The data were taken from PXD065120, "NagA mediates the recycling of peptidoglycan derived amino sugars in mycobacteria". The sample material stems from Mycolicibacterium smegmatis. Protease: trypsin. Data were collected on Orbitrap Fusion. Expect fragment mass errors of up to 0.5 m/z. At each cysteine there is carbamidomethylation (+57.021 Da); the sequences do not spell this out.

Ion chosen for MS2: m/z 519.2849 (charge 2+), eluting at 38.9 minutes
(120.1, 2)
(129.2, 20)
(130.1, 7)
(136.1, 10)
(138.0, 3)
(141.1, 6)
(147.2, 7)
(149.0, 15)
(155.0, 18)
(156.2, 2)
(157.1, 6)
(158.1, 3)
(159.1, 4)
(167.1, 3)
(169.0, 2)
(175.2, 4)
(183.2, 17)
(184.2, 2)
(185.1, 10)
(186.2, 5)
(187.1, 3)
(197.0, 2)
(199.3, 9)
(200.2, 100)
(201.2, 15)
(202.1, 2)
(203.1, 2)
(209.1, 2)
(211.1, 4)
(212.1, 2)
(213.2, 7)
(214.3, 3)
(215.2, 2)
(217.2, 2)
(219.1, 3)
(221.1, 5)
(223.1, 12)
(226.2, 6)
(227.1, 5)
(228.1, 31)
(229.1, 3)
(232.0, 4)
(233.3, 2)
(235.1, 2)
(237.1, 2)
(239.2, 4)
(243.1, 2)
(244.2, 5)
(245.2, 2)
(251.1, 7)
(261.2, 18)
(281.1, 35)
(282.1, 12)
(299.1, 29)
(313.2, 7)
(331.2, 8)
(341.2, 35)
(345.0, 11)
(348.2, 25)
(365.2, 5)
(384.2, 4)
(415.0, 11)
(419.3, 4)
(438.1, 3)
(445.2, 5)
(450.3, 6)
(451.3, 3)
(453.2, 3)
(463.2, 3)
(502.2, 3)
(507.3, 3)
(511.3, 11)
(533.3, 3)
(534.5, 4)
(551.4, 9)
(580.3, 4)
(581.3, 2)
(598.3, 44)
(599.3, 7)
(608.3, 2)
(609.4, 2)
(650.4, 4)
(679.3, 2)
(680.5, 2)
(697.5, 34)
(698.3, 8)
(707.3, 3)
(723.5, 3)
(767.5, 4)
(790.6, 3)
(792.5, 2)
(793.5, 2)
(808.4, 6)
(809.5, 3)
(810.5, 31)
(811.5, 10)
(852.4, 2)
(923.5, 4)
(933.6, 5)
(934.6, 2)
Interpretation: NLLVSYSNK - confident
Modified residues: none | Monoisotopic mass: 1036.5553 Da | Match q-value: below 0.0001 | Observed mass: 1036.555 Da
Peaks accounted for: [(129.2, "y1-H2O"), (136.1, "Imm-Y"), (147.2, "y1"), (200.2, "a2"), (211.1, "b2-NH3"), (228.1, "b2"), (261.2, "y2"), (313.2, "a3"), (331.2, "y3-NH3"), (341.2, "b3"), (348.2, "y3"), (511.3, "y4"), (580.3, "y5-H2O"), (598.3, "y5"), (599.3, "y5 13C"), (697.5, "y6"), (698.3, "y6 13C"), (792.5, "y7-H2O"), (810.5, "y7"), (811.5, "y7 13C"), (923.5, "y8")]